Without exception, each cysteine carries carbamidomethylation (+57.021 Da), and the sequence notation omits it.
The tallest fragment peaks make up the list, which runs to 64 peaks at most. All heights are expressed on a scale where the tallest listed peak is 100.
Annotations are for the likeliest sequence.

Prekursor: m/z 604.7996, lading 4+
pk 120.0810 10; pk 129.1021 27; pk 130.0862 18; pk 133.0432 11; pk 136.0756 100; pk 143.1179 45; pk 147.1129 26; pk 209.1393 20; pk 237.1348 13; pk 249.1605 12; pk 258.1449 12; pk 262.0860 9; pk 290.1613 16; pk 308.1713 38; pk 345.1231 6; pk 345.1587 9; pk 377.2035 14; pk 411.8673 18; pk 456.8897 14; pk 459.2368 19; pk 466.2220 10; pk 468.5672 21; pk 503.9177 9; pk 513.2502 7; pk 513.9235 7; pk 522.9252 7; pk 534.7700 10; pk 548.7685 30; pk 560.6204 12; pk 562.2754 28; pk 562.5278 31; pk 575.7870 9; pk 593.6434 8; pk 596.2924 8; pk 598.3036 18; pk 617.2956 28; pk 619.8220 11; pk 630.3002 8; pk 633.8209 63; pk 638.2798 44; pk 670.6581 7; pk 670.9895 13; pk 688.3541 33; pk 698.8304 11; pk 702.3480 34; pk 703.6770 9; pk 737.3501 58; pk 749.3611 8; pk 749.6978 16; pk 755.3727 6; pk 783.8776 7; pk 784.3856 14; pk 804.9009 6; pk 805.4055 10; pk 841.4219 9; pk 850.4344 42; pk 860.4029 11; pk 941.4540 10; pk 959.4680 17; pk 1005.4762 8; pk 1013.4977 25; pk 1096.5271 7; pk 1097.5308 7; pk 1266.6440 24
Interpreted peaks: y1 +K at 147.1129, y3 +TE at 377.2035, y5 +CT at 638.2798, y6 +V at 737.3501, y7 +L at 850.4344, y8 +Y at 1013.4977, y9++ +H at 575.7870, y16++ at 941.4540, y17++ +Q at 1005.4762, y17+++ at 670.6581, y18+++ +V at 703.6770, y19+++ +H at 749.3611, y19++++ at 562.2754, b3 +GIH at 308.1713, b11++ at 598.3036, b12 +A at 1266.6440, b12++ at 633.8209, b13++ +H at 702.3480, b13+++ at 468.5672, b14++ +Y at 783.8776, b14+++ at 522.9252, b15+++ +L at 560.6204, b16+++ +V at 593.6434, y1-H2O at 129.1021, y1-NH3 at 130.0862, y2-H2O at 258.1449, b3-H2O at 290.1613, a2 at 143.1179, internal HV-CO at 209.1393, internal HV at 237.1348, internal CT at 262.0860, Imm-F at 120.0810, Imm-C(cam) at 133.0432, Imm-Y at 136.0756, y19++++ iso1 at 562.5278, y17+++ iso1 at 670.9895, y19+++ iso1 at 749.6978
Hits:
  GIHVQFGNRDAAHYLVCTTEK (0.99)
Modifications: only the fixed ones
Formula: C105H162N32O32S
Theoretical neutral mass: 2415.1754 Da
Error: -2.5 ppm
Cleavages seen: 12 of 20
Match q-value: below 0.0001
Taxon: Trichoplusia ni
Observed mass: 2415.169 Da

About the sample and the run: Sampled organism(s): Trichoplusia ni. Sample conditions: strain: High Five cells; material: purified recombinant human UBR4/KCMF1/CALM1 complex with copurified insect proteins; extract: HisTrap affinity and size-exclusion purification. The enzyme used for digestion was trypsin. Fragmentation was carried out by HCD, with Orbitrap Exploris 480 as the instrument.